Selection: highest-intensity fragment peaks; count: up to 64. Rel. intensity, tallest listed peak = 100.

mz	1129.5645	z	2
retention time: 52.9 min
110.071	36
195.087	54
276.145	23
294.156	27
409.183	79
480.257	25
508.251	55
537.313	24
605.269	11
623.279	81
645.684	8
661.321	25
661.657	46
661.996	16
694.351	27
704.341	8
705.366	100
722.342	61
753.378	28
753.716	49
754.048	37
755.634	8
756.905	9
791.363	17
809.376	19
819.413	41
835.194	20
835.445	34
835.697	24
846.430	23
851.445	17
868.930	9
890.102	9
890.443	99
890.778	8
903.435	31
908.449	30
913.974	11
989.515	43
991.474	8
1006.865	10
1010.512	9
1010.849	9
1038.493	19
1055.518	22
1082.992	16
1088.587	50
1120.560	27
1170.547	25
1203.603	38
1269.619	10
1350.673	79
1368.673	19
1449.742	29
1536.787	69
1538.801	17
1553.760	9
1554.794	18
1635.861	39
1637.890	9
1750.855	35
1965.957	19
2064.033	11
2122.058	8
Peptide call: HGVDVDVSVFDVVANPGQTFR
Est. probability: 0.95
Other possibilities: HGVDVDVSVFDVVANPQGTFR (0.05)
Chemical formula: C100H152N28O32; Theoretical neutral mass: 2257.1127 Da; Precursor mass error: +0.8 ppm; Explained intensity: 69%; Backbone bonds with an ion: 14 of 20; Taxon: Homo sapiens; Neutral mass: 2257.114 Da; Order taken from the database: H1-G2, P16-R21
Marked peaks (top candidate): 110.07 H immonium; 195.09 b2+; 276.15 b3-H2O+; 294.16 b3+; 409.18 b4+; 480.26 a5+; 508.25 b5+; 605.27 b6-H2O+; 623.28 b6+; 694.35 a7+; 704.34 b7-H2O+; 705.37 y6+; 722.34 b7+; 791.36 b8-H2O+; 809.38 b8+; 819.41 y7+; 890.44 y8+; 908.45 b9+; 989.52 y9+; 1055.52 b10+; 1088.59 y10+; 1120.56 parent-H2O++; 1170.55 b11+; 1203.60 y11+; 1269.62 b12+; 1350.67 y12+; 1368.67 b13+; 1449.74 y13+; 1536.79 y14+; 1553.76 b15+; 1635.86 y15+; 1750.86 y16+; 2064.03 y19+

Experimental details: Sample: Homo sapiens. The proteins were cleaved with trypsin. MS/MS fragmentation: HCD.